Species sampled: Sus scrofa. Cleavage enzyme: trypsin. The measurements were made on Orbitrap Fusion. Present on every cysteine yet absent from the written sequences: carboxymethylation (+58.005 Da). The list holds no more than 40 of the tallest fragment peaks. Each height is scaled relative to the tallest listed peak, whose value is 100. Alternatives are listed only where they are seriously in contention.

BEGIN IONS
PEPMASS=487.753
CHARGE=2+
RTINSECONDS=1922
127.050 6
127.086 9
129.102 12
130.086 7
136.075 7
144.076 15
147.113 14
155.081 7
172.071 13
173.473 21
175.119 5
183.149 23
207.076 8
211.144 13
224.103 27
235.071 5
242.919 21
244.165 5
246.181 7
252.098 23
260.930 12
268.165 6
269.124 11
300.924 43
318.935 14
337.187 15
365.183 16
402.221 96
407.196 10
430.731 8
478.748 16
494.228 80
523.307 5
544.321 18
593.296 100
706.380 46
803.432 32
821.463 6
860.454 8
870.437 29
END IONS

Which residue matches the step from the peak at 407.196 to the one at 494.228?
Here the gap is 87.032, a match for serine (S) with its residue mass of 87.032.

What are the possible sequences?
NGPLVSCVK (0.99)

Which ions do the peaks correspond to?
147.11 y1; 246.18 y2; 407.20 y3; 494.23 y4; 593.30 y5; 706.38 y6; 803.43 y7; 402.22 y7(2+); 860.45 y8; 430.73 y8(2+); 172.07 b2; 269.12 b3; 129.10 y1-18; 130.09 y1-17; 252.10 b3-17; 365.18 b4-17; 144.08 a2; 478.75 parent-18(2+); 127.09 int(GP-28); 155.08 int(GP); 183.15 int(PL-28); 211.14 int(PL); 268.17 int(GPL)

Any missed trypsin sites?
There are none.

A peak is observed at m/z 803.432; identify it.
Ion: y7. m/z: 803.432. Corresponds to the last 7 residues (PLVSCVK), charge 1+.

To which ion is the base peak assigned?
The ion at m/z 593.296 is y5, corresponding to the last 5 residues (VSCVK), charge 1+.

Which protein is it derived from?
Serotransferrin (TF, P09571), residues 32 to 40; it is shared, with other genes numbering 23.